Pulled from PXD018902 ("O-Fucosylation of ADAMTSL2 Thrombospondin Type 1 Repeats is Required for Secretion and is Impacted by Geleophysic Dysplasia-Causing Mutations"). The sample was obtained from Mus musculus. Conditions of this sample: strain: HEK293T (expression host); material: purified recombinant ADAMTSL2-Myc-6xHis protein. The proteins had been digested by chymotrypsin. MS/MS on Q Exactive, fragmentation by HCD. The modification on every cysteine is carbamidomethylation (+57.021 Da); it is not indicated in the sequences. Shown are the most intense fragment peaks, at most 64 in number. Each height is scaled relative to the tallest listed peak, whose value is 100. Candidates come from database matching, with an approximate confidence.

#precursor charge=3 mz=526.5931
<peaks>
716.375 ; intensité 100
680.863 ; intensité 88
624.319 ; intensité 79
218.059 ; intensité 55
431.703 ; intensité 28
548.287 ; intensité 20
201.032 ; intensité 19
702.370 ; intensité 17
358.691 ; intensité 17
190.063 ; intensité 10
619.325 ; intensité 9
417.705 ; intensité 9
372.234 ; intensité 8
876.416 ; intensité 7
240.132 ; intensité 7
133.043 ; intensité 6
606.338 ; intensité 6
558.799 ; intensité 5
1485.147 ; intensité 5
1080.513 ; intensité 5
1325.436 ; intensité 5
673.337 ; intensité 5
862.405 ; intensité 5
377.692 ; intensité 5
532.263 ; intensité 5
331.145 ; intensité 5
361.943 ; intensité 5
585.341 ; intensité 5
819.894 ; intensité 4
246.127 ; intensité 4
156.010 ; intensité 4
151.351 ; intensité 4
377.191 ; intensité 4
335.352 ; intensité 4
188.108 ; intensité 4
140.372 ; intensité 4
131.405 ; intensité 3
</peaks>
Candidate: GCISRKCPAIREM
Posterior probability: 99%
Calculated mass: 1576.7636 Da | Precursor mass error: -3.9 ppm | Explained intensity: 80% | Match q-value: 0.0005
Explained peaks: {"133.043": "immonium C(cam)", "190.063": "a2", "218.059": "b2", "331.145": "b3", "358.691": "y6²⁺", "372.234": "SRK internal", "431.703": "b7²⁺", "532.263": "SRKC internal", "548.287": "y4", "619.325": "y5", "624.319": "y10²⁺", "680.863": "y11²⁺", "702.370": "b6", "716.375": "y6", "862.405": "b7", "876.416": "y7"}